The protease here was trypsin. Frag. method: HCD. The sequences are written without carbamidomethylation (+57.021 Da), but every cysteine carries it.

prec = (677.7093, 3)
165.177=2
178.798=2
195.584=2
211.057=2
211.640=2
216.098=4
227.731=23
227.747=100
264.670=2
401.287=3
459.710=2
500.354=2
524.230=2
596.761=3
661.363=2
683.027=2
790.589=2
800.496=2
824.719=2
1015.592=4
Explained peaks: 401.287 (y3), 500.354 (y4), 800.496 (y7), 1015.592 (y9)
What it could be:
#1 FEAEILEAISQNSVVIIR, probability 0.60